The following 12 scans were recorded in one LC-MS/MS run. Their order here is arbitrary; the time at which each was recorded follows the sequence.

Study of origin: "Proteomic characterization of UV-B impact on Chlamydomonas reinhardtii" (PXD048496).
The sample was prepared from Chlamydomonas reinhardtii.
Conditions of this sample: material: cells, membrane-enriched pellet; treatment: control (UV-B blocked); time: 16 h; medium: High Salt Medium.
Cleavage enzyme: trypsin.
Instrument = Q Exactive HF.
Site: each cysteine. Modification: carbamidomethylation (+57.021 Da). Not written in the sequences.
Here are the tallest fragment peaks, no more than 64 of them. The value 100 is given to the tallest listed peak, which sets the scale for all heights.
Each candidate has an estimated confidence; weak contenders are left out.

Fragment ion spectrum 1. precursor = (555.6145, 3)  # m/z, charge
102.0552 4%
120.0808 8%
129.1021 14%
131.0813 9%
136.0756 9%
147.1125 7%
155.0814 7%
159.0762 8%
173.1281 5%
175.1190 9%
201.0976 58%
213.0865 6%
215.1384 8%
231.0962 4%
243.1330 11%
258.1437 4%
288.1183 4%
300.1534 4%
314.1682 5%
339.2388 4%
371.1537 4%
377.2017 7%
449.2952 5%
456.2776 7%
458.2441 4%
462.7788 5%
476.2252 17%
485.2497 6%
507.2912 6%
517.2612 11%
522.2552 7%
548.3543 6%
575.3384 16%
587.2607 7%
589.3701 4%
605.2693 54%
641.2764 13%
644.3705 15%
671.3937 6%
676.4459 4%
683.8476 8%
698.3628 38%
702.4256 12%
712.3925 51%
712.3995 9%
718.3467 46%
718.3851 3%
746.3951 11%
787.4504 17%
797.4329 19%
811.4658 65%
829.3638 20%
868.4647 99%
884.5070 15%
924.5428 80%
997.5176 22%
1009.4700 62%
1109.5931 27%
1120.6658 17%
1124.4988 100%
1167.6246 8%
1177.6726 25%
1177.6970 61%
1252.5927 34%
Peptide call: AEVLKDYQLEWDR, 99%
Peak annotations: y1 at 175.12 | y3 at 476.23 | y4 at 605.27 | y5 at 718.35 | y7 at 1009.47 | y8 at 1124.50 | y9 at 1252.59 | b3 at 300.15 | y4-H2O at 587.26 | internal VLKD at 456.28 | E immonium at 102.06 | Y immonium at 136.08
Further peaks fit a co-eluting peptide: SAETVGPVLVHVVTEK (3+, m/z 555.64): y1 at 147.11 | b2 at 159.08 | b3 at 288.12 | y3 at 377.20 | y5 at 575.34 | y6 at 712.40 | y7 at 811.47 | y8 at 924.54 | y10 at 1120.67 | y11 at 1177.70
tR = 41.9 min

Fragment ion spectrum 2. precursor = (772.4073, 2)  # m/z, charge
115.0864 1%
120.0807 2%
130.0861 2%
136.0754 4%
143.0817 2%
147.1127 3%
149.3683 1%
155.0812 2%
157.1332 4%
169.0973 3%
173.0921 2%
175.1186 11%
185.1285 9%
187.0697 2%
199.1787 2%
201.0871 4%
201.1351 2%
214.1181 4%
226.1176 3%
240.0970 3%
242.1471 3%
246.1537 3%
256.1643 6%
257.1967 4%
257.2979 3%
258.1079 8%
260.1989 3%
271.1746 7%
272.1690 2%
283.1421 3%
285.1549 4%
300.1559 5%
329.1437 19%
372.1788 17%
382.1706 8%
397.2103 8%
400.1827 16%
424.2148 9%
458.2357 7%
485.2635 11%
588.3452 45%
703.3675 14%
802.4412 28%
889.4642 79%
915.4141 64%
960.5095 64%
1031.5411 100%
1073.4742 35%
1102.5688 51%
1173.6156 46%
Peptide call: AAIDAAAASVDTQLAR, 99%
Peak annotations: y1 at 175.12 | y2 at 246.15 | y5 at 588.35 | y6 at 703.37 | y7 at 802.44 | y8 at 889.46 | y9 at 960.51 | y10 at 1031.54 | y11 at 1102.57 | y12 at 1173.62 | b2 at 143.08 | b3 at 256.16 | b5-H2O at 424.21 | a2 at 115.09 | internal AI-CO at 157.13 | internal AI at 185.13 | internal DA at 187.07 | internal AAA at 214.12 | internal QL at 242.15 | internal DAA at 258.11 | internal AAAA at 285.15 | internal AID at 300.16 | internal DAAA at 329.14
tR = 34.8 min

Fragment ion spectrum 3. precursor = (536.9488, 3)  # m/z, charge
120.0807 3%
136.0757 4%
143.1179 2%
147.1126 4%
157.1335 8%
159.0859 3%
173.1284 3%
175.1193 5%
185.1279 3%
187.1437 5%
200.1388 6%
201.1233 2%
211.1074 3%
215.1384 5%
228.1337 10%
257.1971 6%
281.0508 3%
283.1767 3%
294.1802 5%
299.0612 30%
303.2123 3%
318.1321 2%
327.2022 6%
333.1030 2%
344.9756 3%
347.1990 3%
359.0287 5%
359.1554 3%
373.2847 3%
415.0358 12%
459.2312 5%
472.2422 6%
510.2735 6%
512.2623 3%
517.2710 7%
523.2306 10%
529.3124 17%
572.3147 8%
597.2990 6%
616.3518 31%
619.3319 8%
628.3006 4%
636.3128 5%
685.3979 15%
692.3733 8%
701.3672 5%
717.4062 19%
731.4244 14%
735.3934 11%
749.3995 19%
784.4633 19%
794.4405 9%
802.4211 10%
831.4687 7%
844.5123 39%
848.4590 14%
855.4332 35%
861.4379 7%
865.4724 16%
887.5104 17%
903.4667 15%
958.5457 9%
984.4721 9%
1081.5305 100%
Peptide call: AITLEPEYYPEKR, 99%
Peak annotations: y1 at 175.12 | y2 at 303.21 | y4 at 529.31 | y5 at 692.37 | y6 at 855.43 | y7 at 984.47 | y8 at 1081.53 | b2 at 185.13 | a2 at 157.13 | Y immonium at 136.08
tR = 26.8 min

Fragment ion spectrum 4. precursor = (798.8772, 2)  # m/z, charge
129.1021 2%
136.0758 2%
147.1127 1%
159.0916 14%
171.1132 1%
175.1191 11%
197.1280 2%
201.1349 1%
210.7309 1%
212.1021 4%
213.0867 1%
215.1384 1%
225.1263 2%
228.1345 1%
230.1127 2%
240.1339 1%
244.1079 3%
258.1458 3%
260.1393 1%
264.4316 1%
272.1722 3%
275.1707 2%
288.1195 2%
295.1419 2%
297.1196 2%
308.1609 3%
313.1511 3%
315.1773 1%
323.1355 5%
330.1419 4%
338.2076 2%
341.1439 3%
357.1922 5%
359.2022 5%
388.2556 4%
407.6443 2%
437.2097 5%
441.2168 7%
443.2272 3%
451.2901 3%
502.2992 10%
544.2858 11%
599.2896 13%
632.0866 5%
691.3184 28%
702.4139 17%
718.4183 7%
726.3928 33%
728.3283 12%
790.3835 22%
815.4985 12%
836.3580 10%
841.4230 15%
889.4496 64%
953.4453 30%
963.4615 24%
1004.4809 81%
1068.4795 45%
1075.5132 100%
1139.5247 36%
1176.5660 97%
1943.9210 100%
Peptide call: LGWTADYVM[+15.9949]ANSPR, 99%
Peak annotations: y1 at 175.12 | y2 at 272.17 | y3 at 359.20 | y5 at 544.29 | y6 at 691.32 | y7 at 790.38 | y8 at 953.45 | y9 at 1068.48 | y10 at 1139.52 | b2 at 171.11 | b3 at 357.19 | y7-CH4SO at 726.39 | y8-CH4SO at 889.45 | y9-CH4SO at 1004.48 | y10-CH4SO at 1075.51 | y11-CH4SO at 1176.57 | internal TAD at 288.12 | Y immonium at 136.08 | W immonium at 159.09
tR = 38.6 min

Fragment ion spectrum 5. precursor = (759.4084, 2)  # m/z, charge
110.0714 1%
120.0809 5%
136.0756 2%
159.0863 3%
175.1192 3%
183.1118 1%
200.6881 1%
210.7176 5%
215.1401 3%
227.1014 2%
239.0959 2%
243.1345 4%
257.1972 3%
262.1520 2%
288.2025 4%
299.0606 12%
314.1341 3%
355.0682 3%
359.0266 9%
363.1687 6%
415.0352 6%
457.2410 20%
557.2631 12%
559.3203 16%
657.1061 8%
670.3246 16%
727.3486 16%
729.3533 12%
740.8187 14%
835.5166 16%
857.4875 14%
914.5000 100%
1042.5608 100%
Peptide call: ASFGIQGANLPSLSR, 99%
Peak annotations: y1 at 175.12 | y2 at 262.15 | y5 at 559.32 | y8 at 857.49 | y9 at 914.50 | y10 at 1042.56 | b4 at 363.17 | F immonium at 120.08
tR = 53.0 min

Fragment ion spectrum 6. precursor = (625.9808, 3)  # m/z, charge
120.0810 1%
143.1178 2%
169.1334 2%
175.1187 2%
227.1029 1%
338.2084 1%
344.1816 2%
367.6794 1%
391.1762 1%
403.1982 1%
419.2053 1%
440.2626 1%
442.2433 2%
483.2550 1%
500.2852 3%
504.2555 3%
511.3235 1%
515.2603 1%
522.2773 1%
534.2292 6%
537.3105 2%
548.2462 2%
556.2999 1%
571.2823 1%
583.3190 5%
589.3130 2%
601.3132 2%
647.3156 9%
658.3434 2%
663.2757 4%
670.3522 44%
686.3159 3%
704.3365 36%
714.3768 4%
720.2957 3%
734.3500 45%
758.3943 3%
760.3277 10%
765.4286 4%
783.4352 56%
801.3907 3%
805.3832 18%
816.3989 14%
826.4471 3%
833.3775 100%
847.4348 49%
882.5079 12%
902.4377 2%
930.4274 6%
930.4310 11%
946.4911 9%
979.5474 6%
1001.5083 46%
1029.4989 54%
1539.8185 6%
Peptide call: GIDRFDEPVLSM[+15.9949]RPLD, 99%
Peak annotations: y3 at 344.18 | y4 at 500.29 | y5 at 647.32 | y6 at 734.35 | y6++ at 367.68 | y7 at 847.43 | y9++ at 522.28 | b4 at 442.24 | b5 at 589.31 | b6 at 704.34 | b7 at 833.38 | b8 at 930.43 | b9 at 1029.50 | y4-NH3 at 483.26 | y5-CH4SO at 583.32 | y6-CH4SO at 670.35 | y7-CH4SO at 783.44 | y8-CH4SO at 882.51 | a2 at 143.12 | a7 at 805.38 | a8 at 902.44 | a9 at 1001.51 | internal EP at 227.10 | internal SM[+15.9949]R at 391.18 | internal DRF at 419.21 | internal DRFD at 534.23 | internal RFDE at 548.25 | F immonium at 120.08
tR = 44.0 min

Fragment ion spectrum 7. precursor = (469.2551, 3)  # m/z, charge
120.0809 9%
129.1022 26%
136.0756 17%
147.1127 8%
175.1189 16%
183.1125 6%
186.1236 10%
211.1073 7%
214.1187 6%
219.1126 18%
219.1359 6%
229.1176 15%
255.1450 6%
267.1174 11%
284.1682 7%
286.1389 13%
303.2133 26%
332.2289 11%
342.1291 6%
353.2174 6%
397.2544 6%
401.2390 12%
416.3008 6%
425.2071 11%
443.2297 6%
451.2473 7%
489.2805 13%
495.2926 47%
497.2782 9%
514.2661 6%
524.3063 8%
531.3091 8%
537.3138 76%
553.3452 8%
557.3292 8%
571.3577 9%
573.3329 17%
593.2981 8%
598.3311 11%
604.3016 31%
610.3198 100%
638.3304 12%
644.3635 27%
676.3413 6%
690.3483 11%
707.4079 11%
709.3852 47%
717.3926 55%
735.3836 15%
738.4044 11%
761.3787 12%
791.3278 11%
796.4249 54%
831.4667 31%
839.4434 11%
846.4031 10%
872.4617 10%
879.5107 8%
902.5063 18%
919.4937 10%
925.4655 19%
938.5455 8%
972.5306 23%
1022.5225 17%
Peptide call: GVLNPEDQGVLHK, 90%
Peak annotations: y1 at 147.11 | y2 at 284.17 | y3 at 397.25 | y5 at 553.35 | y7 at 796.42 | y8 at 925.47 | y9 at 1022.52 | b6 at 610.32 | b6-NH3 at 593.30 | a2 at 129.10 | internal PED at 342.13
tR = 17.4 min

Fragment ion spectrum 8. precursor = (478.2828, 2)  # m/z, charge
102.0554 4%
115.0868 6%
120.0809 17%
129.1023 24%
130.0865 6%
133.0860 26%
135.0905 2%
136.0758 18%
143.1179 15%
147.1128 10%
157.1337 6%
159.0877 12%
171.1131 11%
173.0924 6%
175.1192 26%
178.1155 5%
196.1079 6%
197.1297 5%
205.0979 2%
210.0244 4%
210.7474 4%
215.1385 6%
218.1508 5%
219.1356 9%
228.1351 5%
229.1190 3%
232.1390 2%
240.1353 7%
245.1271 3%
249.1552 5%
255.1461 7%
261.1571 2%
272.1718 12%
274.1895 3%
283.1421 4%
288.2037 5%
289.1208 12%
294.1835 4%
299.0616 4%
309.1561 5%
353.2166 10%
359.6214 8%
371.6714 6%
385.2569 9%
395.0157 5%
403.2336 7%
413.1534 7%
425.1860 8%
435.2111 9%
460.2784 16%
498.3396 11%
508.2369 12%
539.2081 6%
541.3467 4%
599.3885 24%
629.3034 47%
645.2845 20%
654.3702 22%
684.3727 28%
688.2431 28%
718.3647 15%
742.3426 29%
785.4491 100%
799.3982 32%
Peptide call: AVADTLLPR, 99%
Peak annotations: y1 at 175.12 | y2 at 272.17 | y3 at 385.26 | y4 at 498.34 | y5 at 599.39 | y7 at 785.45 | b2 at 171.11 | y2-NH3 at 255.15 | a2 at 143.12
tR = 25.1 min

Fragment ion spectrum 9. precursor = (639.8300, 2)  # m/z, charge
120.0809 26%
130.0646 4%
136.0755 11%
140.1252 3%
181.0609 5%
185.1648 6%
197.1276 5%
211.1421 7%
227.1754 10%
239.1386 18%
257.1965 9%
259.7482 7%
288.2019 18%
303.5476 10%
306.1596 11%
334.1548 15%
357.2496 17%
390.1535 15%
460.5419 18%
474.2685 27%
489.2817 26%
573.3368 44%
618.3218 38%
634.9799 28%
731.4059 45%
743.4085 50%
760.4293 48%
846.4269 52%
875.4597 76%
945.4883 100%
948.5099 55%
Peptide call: FWVDLGADSLR, 99%
Peak annotations: y2 at 288.20 | y6 at 618.32 | y7 at 731.41 | y8 at 846.43 | y9 at 945.49 | b2 at 334.15 | a2 at 306.16 | F immonium at 120.08
tR = 69.4 min

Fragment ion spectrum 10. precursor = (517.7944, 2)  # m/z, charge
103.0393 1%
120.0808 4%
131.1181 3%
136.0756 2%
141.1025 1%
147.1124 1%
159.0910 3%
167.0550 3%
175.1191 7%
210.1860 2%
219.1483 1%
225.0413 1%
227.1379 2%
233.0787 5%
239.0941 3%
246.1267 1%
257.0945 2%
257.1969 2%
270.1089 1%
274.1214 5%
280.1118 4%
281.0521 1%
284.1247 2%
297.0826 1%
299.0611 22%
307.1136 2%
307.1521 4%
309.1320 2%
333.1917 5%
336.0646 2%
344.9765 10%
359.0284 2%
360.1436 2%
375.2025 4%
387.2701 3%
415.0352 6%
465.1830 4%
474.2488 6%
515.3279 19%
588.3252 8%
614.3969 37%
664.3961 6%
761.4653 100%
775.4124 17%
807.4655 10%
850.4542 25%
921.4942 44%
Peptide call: LCFVQVLR, 99%
Peak annotations: y1 at 175.12 | y3 at 387.27 | y4 at 515.33 | y5 at 614.40 | y6 at 761.47 | y7 at 921.49 | b2 at 274.12 | a2 at 246.13 | internal FVQ at 375.20 | F immonium at 120.08
tR = 51.8 min

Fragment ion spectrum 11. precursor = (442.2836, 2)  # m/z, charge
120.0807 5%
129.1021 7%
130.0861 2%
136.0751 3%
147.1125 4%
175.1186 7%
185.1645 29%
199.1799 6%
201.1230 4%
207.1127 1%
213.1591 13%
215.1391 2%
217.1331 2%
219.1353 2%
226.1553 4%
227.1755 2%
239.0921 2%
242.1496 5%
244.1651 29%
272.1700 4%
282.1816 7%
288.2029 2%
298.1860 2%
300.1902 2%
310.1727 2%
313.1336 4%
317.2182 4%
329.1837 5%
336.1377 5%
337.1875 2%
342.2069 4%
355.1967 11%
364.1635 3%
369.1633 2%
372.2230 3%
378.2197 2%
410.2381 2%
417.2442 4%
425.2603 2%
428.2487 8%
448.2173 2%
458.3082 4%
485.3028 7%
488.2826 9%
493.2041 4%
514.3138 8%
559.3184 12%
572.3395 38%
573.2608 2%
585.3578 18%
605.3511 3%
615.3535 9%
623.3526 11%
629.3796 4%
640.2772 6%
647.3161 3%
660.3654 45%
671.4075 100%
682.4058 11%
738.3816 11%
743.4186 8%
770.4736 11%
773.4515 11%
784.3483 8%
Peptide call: LVVSLQPK, 99%
Peak annotations: y1 at 147.11 | y2 at 244.17 | y3 at 372.22 | y4 at 485.30 | y5 at 572.34 | y6 at 671.41 | y7 at 770.47 | b2 at 213.16 | y1-H2O at 129.10 | y1-NH3 at 130.09 | y2-H2O at 226.16 | y3-NH3 at 355.20 | a2 at 185.16 | internal SL at 201.12 | internal LQ at 242.15 | internal VSL-H2O at 282.18 | internal VSL at 300.19 | internal SLQ at 329.18 | internal VSLQ at 428.25
tR = 21.9 min

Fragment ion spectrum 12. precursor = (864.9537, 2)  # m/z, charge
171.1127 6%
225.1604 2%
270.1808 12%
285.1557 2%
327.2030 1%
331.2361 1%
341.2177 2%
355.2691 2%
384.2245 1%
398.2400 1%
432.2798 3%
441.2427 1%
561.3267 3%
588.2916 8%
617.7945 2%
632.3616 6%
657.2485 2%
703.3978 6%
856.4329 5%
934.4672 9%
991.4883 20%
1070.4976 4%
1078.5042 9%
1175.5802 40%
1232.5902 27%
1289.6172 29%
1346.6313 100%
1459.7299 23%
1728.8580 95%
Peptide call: VAVIGGGPSGACAAETLAK, 99%
Peak annotations: y3 at 331.24 | y4 at 432.28 | y5 at 561.33 | y6 at 632.36 | y7 at 703.40 | y9 at 934.47 | y10 at 991.49 | y11 at 1078.50 | y12 at 1175.58 | y12++ at 588.29 | y13 at 1232.59 | y14 at 1289.62 | y15 at 1346.63 | y16 at 1459.73 | b2 at 171.11 | b3 at 270.18 | p-NH3++ at 856.43 | internal IGGG at 285.16 | internal VIGG at 327.20 | internal AVIG at 341.22
tR = 30.8 min